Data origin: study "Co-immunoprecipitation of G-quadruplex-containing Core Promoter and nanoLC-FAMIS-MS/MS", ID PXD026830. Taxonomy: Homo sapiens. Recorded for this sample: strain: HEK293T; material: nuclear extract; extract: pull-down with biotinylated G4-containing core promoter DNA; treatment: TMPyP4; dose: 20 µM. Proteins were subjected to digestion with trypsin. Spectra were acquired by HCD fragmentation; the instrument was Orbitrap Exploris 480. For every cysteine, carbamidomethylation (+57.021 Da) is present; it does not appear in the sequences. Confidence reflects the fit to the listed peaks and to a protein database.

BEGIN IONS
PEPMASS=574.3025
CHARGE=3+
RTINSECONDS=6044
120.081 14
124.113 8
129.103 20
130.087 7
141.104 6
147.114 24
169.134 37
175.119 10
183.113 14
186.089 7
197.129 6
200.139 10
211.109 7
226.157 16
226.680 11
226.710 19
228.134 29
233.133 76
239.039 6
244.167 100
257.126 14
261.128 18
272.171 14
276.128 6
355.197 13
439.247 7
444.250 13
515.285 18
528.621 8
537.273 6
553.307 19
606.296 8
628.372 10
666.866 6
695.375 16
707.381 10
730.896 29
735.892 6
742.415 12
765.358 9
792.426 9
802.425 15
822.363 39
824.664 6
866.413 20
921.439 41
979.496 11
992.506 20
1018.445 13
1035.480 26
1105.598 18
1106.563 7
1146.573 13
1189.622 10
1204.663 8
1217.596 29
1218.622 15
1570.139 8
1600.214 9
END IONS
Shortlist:
1) M[Oxidation]IAGQVLDINLAAEPK with a sodium ion in place of a proton (+21.982 Da) (unlocalised): 90%
Protein: Heterogeneous nuclear ribonucleoproteins C1/C2 (HNRNPC, P07910) | Protein positions: 74-89 | Observed mass: 1719.886 Da
Peak annotations: 147.114 y(1); 244.167 y(2); 444.250 y(4); 515.285 y(5); 628.372 y(6); 742.415 y(7); 992.506 y(9); 1105.598 y(10); 553.307 y(10)^2; 1204.663 y(11); 666.866 y(12)^2; 695.375 y(13)^2; 730.896 y(14)^2; 261.128 b(2); 866.413 b(8); 979.496 b(9); 129.103 y(1)-18; 130.087 y(1)-17; 226.157 y(2)-18; 355.197 y(3)-18; 197.129 b(2)-64; 233.133 a(2); 186.089 internal GQ; 200.139 internal QV-28; 228.134 internal QV; 257.126 internal AGQ